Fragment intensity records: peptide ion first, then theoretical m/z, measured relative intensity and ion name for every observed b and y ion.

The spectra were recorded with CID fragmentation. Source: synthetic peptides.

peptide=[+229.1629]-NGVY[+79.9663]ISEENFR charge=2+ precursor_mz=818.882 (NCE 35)
322.187	23	y2
344.213	58	b1
401.235	43	b2
436.230	64	y3
447.719	3	y7++
500.303	63	b3
565.273	100	y4
569.234	5	y8++
618.768	5	y9++
647.279	5	y10++
694.315	25	y5
743.333	54	b4
781.348	79	y6
856.417	86	b5
894.432	27	y7
943.449	14	b6
1072.491	75	b7
1137.461	59	y8
1201.534	70	b8
1236.530	33	y9
1293.551	86	y10
1315.577	29	b9
1462.645	44	b10

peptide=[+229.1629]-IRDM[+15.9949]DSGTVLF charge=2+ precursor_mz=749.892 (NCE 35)
279.170	5	y2
343.254	2	b1
438.726	17	b5++
482.242	2	b6++
499.355	4	b2
510.753	2	b7++
561.277	24	b8++
578.769	41	y10++
610.811	84	b9++
614.382	22	b3
623.340	4	y6
667.353	100	b10++
876.445	13	b5
885.402	6	y8
963.477	1	b6
1020.498	1	b7
1121.546	5	b8
1156.530	9	y10
1220.614	14	b9
1333.698	2	b10

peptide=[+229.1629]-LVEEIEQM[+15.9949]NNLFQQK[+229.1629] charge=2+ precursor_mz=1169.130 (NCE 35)
376.276	20	y1
442.323	20	b2
504.334	40	y2
571.365	40	b3
632.393	40	y3
700.408	100	b4
779.461	80	y4
813.492	80	b5
892.545	40	y5
942.535	100	b6
1006.588	40	y6
1070.593	80	b7
1120.631	80	y7
1217.629	20	b8
1267.667	40	y8
1331.671	60	b9
1395.725	40	y9
1524.768	60	y10
1558.798	40	b11
1637.852	20	y11
1705.867	40	b12
1833.925	20	b13

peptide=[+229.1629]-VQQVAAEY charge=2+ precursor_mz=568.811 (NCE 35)
182.081	10	y1
311.124	24	y2
329.239	10	b1
382.161	24	y3
453.198	19	y4
552.266	19	y5
585.356	14	b3
680.325	19	y6
684.424	57	b4
755.461	76	b5
826.498	100	b6
955.541	38	b7

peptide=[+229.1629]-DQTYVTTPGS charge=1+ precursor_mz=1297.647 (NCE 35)
473.256	4	b2
574.303	11	b3
724.351	2	y7
737.367	47	b4
836.435	65	b5
937.483	39	b6
1038.531	100	b7
1192.605	12	b9

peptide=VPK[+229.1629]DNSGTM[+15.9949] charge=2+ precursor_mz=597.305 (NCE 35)
267.101	24	y2
324.122	6	y3
392.232	12	b5++
411.154	8	y4
435.748	6	b6++
464.258	8	b7++
499.245	11	y7++
514.782	59	b8++
525.197	22	y5
547.771	100	y8++
554.386	29	b3
640.224	13	y6
669.413	23	b4
783.456	22	b5
870.488	18	b6
927.510	46	b7
997.482	6	y7
1028.557	35	b8

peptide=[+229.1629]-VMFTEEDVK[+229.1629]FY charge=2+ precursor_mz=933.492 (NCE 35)
329.239	21	b1
460.279	26	b2
579.798	7	y7++
607.348	21	b3
686.407	29	y3
703.856	2	y9++
708.395	16	b4
769.376	92	y10++
785.476	89	y4
837.438	22	b5
842.955	64	b10++
900.503	26	y5
966.480	16	b6
1029.545	20	y6
1081.507	100	b7
1158.588	17	y7
1180.576	19	b8
1259.636	31	y8
1406.704	25	y9
1537.745	39	y10

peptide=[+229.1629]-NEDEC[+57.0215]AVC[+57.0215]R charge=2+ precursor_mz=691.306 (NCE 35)
335.150	3	y2
344.213	10	b1
434.218	4	y3
473.256	13	b2
505.255	9	y4
588.283	100	b3
665.286	33	y5
717.325	20	b4
794.328	84	y6
877.356	9	b5
909.355	20	y7
948.393	25	b6
1038.398	10	y8
1047.461	30	b7
1207.492	13	b8

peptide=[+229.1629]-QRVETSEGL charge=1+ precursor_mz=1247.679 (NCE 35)
358.229	2	b1
514.330	10	b2
613.398	7	b3
742.441	37	b4
843.489	3	b5
890.458	8	y8
930.521	7	b6
1059.563	100	b7
1116.585	15	b8

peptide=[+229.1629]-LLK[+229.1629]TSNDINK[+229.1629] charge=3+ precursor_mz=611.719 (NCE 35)
188.642	3	y1++
343.254	25	b1
359.718	1	y4++
376.276	28	y1
407.302	25	b3++
416.740	1	y5++
456.338	15	b2
457.826	14	b4++
490.319	37	y2
501.342	34	b5++
510.780	8	y7++
558.363	46	b6++
603.403	100	y3
615.877	46	b7++
672.419	21	b8++
689.409	25	y8++
718.430	14	y4
729.440	37	b9++
745.951	55	y9++
813.596	6	b3
832.473	21	y5
914.644	1	b4
919.505	11	y6
1001.676	6	b5
1020.552	10	y7
1115.719	1	b6
1230.746	6	b7

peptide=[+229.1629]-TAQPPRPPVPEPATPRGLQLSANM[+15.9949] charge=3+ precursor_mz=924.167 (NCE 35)
440.764	9	b6++
530.314	27	b3
686.356	9	y13++
700.398	100	b11++
897.464	64	y17++
1102.567	9	y10
1121.094	36	y21++
1220.642	9	y23++
1371.705	18	y13

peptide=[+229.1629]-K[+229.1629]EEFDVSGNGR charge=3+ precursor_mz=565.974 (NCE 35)
358.739	15	b2++
423.260	22	b3++
490.237	7	y5
496.794	7	b4++
554.308	100	b5++
555.247	11	y10++
589.305	37	y6
603.842	15	b6++
647.358	11	b7++
675.869	7	b8++
704.332	7	y7
732.890	7	b9++
761.401	22	b10++
851.401	7	y8

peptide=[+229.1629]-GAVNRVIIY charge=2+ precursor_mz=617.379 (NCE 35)
182.081	1	y1
287.192	3	b1
295.165	6	y2
358.229	9	b2
364.224	20	b5++
413.758	13	b6++
457.297	10	b3
470.301	51	b7++
474.287	2	y8++
526.843	100	b8++
571.340	5	b4
663.419	2	y5
727.441	2	b5
777.462	3	y6
826.510	2	b6
876.530	7	y7
939.594	11	b7
947.567	3	y8
1052.678	2	b8

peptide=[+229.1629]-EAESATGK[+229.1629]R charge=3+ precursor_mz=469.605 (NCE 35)
175.119	25	y1
345.727	8	y4++
359.213	11	b1
381.245	8	y5++
424.761	100	y6++
430.250	17	b2
489.283	6	y7++
524.801	25	y8++
532.377	8	y2
559.292	36	b3
589.398	17	y3
616.848	44	b8++
646.325	14	b4
690.446	3	y4
717.362	11	b5